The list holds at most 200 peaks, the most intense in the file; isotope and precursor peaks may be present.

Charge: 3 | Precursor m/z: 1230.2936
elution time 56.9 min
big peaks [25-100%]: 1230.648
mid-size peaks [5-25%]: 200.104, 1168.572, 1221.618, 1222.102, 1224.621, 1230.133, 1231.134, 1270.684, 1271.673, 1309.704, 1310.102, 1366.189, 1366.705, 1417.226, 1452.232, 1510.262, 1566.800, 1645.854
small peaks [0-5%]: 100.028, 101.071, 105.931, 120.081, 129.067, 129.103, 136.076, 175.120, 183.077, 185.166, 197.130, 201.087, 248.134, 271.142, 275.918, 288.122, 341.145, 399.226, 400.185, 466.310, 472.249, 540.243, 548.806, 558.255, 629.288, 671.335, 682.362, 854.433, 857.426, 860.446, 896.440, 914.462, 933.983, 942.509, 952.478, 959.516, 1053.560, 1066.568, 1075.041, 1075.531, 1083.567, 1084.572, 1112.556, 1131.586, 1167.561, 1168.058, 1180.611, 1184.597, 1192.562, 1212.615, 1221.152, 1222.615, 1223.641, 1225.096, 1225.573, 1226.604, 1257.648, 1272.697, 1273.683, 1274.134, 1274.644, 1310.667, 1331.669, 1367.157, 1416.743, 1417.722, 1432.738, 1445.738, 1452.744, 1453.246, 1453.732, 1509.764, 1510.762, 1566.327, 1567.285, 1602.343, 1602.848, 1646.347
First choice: AQAESALDATIAVLADAMAAGESVTFTGFGSFKVADR [0.90]
Modified residues: none
Monoisotopic mass: 3687.8090 Da
Error: +13.5 ppm
Intensity explained: 28%
Protein: DNA-binding protein HU (hup-2, Q72E15)
Location: 20-56
Taxon: Nitratidesulfovibrio vulgaris
Neutral mass: 3687.859 Da
Fragment annotation: immonium Q (101.071) | immonium F (120.081) | y1 (175.120) | b2-NH3 (183.077) | b2 (200.104) | b3 (271.142) | internal-AES (288.122) | internal-VLAD (399.226) | b4 (400.185) | b6-H2O (540.243) | b6 (558.255) | b7 (671.335) | y21 2+ (1075.041) | y10 (1083.567) | y10 iso1 (1084.572) | y11-NH3 (1167.561) | y11 (1184.597) | b13-H2O (1223.641) | y24 2+ (1224.621) | y25 2+ (1274.134) | y25 2+ iso1 (1274.644) | y12 (1331.669) | y27 2+ (1366.189) | y28 2+ (1416.743) | y13 (1432.738) | y29 2+ (1452.232) | y29 2+ iso1 (1452.744) | y29 2+ iso2 (1453.246) | y30 2+ (1509.764) | y30 2+ iso1 (1510.262) | y30 2+ iso2 (1510.762) | y31 2+ (1566.327)

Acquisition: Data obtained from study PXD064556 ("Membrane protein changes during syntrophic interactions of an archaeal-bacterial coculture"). Species listed for the study: Nitratidesulfovibrio vulgaris str. Hildenborough and Methanococcus maripaludis S2. Peptides were generated by digestion with trypsin. The fragmentation method was HCD, and the measurements were made on Orbitrap Exploris 480.